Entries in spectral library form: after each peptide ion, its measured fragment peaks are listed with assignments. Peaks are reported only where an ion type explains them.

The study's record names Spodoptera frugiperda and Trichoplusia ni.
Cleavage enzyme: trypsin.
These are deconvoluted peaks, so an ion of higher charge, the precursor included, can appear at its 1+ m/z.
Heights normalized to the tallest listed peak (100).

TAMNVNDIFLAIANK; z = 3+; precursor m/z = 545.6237
120.081	52	imm F
129.102	11	y_1-H2O
145.097	16	a_2
147.113	5	y_1
157.134	8	int LA-CO
173.092	13	b_2
185.129	12	int LA
214.118	7	int NV
230.078	5	int ND
244.130	6	y_2-NH3
246.092	9	int MN
261.157	37	y_2
298.215	3	int LAI
304.132	4	b_3
315.167	7	y_3-NH3
332.194	57	y_3
370.209	4	int AIAN
416.199	2	int AMNV
418.176	15	b_4
443.190	8	int NVND
445.277	44	y_4
489.251	7	a_5
500.217	10	b_5-NH3
516.315	84	y_5
517.244	20	b_5
629.399	66	y_6
729.289	11	b_7-NH3
746.315	58	b_7
776.468	100	y_7
842.368	8	b_8-NH3
859.396	16	b_8
1006.472	12	b_9
Certainty: 99%

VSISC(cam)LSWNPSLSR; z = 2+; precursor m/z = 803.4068
159.113	2	a_2
169.097	5	b_2-H2O
173.128	6	int SI-CO
175.119	6	y_1
187.108	9	b_2
201.123	10	int SI
248.070	10	int SC(cam)
262.150	5	y_2
270.147	8	int SIS-H2O
282.181	9	b_3-H2O
288.156	5	int SIS
343.143	5	int ISC(cam)-H2O
361.155	10	int ISC(cam)
369.212	3	b_4-H2O
448.183	2	int SISC(cam)
529.245	2	b_5-H2O
542.292	5	y_5-NH3
559.321	48	y_5
656.339	5	y_6-NH3
673.363	34	y_6
859.443	44	y_7
946.475	100	y_8
1059.563	53	y_9
1219.590	29	y_10
1289.595	2	y_11-NH3
1306.622	88	y_11
1419.698	6	y_12
Certainty: 99%

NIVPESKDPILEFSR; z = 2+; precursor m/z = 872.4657
175.119	4	y_1
200.140	24	a_2
228.134	29	b_2
327.203	6	b_3
557.260	3	int PESKD
861.483	46	y_7
976.510	7	y_8
1104.595	2	y_9
1191.631	10	y_10
1417.731	100	y_12
Certainty: 99%

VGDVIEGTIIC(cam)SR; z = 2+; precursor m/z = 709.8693
129.103	3	a_2
175.119	3	y_1
185.164	4	int VI-CO
213.160	3	int VI
244.129	3	a_3
272.124	52	b_3
343.198	30	a_4
371.193	15	b_4
385.208	8	int GDVI
422.181	8	y_3
456.281	4	a_5
484.278	3	b_5
535.266	12	y_4
648.353	8	y_5
749.398	10	y_6
806.417	70	y_7
917.449	14	y_8-H2O
935.463	100	y_8
1030.531	3	y_9-H2O
1048.547	73	y_9
1147.619	7	y_10
1262.636	4	y_11
1319.666	8	y_12
Certainty: 99%